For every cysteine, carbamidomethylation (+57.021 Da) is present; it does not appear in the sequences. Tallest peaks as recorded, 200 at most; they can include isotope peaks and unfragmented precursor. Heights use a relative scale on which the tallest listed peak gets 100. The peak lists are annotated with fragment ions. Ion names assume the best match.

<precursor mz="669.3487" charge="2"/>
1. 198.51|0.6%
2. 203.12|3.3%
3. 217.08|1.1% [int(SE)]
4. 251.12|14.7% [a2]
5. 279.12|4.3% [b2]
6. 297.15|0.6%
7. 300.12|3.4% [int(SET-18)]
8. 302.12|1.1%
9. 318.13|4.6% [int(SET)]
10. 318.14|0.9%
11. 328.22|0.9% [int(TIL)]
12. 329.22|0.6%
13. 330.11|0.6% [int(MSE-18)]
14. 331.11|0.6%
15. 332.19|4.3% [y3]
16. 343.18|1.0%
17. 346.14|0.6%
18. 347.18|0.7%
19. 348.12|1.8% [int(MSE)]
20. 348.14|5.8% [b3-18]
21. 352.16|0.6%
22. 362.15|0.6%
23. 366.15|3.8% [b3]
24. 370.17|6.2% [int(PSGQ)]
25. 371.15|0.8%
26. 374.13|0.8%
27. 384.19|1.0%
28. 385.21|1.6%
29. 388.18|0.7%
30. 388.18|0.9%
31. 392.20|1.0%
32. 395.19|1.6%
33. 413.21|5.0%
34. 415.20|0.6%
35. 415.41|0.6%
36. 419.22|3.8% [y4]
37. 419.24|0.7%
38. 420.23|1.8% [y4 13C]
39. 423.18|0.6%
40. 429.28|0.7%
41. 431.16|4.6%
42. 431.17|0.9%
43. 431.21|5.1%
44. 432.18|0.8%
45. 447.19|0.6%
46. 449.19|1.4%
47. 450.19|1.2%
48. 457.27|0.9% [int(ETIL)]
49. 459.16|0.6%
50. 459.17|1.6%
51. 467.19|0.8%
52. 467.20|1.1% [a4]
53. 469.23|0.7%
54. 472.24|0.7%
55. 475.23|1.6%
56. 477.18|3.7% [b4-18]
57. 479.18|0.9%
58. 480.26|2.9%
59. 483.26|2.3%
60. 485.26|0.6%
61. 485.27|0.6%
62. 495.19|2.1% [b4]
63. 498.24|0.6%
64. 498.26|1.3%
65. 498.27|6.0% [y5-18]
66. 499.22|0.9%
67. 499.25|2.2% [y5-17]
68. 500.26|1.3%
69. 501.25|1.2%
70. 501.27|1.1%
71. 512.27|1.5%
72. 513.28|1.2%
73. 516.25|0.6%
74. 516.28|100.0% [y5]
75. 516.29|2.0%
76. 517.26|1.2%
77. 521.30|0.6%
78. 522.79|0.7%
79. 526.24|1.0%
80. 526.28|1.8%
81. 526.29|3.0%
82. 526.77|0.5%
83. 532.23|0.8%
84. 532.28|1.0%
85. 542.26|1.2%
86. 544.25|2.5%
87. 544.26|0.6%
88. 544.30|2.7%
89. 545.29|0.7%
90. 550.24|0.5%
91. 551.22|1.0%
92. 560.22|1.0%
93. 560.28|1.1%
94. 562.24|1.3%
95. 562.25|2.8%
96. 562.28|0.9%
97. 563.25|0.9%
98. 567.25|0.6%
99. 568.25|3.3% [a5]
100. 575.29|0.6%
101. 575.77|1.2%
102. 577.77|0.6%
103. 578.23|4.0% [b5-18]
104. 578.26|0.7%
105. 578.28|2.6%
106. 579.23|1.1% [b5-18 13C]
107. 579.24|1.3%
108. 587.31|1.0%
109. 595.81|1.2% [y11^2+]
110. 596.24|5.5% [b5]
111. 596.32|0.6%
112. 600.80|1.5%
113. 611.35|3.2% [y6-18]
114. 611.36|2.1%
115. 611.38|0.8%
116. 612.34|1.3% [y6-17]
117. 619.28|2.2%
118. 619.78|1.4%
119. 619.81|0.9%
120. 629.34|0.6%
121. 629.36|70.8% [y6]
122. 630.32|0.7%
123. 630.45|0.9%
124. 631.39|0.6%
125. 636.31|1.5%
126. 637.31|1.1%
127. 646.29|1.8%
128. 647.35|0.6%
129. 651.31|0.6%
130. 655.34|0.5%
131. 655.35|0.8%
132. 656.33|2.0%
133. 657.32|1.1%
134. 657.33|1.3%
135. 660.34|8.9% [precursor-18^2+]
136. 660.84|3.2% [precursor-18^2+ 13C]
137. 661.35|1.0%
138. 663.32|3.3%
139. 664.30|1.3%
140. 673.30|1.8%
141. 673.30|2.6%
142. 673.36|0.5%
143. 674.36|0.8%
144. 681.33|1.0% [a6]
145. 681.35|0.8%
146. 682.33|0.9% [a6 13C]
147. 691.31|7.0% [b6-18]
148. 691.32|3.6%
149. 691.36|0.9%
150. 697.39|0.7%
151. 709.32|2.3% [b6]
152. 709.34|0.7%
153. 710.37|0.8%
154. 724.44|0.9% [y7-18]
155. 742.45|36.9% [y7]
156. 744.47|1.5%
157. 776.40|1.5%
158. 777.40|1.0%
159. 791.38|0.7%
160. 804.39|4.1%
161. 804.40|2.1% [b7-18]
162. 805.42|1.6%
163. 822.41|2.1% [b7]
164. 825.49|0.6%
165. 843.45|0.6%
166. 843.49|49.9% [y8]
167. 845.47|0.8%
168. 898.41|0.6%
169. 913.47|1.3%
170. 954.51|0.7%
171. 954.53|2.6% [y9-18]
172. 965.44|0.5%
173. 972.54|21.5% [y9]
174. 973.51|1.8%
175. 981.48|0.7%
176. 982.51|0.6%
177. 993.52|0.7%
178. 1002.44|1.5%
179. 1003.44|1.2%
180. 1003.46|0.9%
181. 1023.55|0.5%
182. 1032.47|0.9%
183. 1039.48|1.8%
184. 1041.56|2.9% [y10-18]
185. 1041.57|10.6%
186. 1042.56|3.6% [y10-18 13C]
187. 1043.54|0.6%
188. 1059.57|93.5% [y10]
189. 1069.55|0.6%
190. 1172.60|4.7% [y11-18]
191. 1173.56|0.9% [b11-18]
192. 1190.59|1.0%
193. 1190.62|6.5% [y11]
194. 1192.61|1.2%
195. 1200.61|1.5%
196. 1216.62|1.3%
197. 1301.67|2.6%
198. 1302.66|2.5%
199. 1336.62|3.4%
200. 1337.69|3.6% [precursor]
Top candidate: FMSETILPSGQK
ID confidence: confident
Modified residues: none; Error: +9.8 ppm; Cleavages seen: 9 of 11; Precursor neutral mass: 1336.683 Da

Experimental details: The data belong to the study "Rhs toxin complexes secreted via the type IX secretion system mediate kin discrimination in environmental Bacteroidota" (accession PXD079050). Organism: Chryseobacterium nematophagum. Conditions of this sample: material: culture supernatant (secreted proteins); genotype: wild type; time: overnight culture; extract: TCA precipitation. Proteins were subjected to digestion with trypsin. Tandem mass spectra were obtained on timsTOF HT.